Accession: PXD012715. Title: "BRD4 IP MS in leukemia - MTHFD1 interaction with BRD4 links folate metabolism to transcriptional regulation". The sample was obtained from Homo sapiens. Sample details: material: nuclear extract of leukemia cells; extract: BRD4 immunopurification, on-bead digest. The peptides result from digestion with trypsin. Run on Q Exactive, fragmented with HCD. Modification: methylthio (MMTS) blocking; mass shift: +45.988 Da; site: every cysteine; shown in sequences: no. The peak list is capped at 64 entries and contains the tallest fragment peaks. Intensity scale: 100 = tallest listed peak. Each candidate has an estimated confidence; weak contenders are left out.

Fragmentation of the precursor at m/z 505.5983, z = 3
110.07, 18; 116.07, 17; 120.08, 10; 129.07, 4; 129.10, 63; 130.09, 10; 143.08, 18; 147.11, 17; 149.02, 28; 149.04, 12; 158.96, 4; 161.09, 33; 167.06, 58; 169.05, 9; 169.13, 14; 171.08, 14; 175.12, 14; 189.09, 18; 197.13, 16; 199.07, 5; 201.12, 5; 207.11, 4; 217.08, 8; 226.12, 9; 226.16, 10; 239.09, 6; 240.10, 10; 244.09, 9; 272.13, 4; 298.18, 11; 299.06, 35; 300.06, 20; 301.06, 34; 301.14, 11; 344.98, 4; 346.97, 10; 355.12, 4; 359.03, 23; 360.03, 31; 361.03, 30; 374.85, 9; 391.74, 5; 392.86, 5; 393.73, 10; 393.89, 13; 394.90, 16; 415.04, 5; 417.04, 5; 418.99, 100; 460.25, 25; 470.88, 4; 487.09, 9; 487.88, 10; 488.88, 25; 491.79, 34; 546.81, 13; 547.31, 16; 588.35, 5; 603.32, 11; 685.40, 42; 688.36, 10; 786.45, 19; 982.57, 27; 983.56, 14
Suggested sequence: TSTDQPVTPKPTSR
Assignment confidence: 0.99
Modifications: none; Elemental formula: C63H107N19O24; Precursor error: -0.4 ppm; Share of listed intensity explained: 26%; Bonds covered: 7 of 13; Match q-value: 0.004; Protein: Mediator of DNA damage checkpoint protein 1 (MDC1, Q14676); Protein positions: 1336-1349; Organism: Homo sapiens; Measured neutral mass: 1513.773 Da; Residues the ladder does not order: T1-S2, T3-Q5, P6-V7, P11-S13
Peak identities:
a2 161.09
b2-H2O 171.08
y1 175.12
b2 189.09
b3-H2O 272.13
PVT internal 298.18
y7++ 393.73
y4 460.25
y9++ 491.79
y10-H2O++ 546.81
y10-NH3++ 547.31
y5 588.35
y6 685.40
y7 786.45
y9 982.57